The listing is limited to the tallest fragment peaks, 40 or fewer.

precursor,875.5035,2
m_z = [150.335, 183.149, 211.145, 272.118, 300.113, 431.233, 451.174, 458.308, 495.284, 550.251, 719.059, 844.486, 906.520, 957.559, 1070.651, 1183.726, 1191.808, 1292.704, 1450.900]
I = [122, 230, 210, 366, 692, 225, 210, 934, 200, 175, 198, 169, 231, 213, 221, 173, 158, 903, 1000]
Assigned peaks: 458.308 [y4]; 844.486 [y8]; 957.559 [y9]; 1070.651 [y10]; 1183.726 [y11]; 1450.900 [y14]; 300.113 [b2]; 906.520 [b8]; 1292.704 [b12]; 451.174 [b4-17]; 550.251 [b5-17]; 495.284 [b9-18^2+]; 272.118 [a2]
Rank 1: C(pyrocam)RPAVLLLTAVDLLGR (prob. 40%)
Measured neutral mass: 1748.992 Da

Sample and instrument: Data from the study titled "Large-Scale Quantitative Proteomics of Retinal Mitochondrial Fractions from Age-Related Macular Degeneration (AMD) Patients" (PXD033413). The origin of the sample is Homo sapiens. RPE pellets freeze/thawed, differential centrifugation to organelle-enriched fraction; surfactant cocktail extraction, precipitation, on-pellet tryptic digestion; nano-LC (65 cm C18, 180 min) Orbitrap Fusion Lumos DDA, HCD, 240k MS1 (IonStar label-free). Sample details: material: retinal pigment epithelium, organelle-enriched fraction; clinical group: early AMD (Minnesota Grading System stage 2). Protein digestion was performed with trypsin. Acquisition instrument: Orbitrap Fusion Lumos.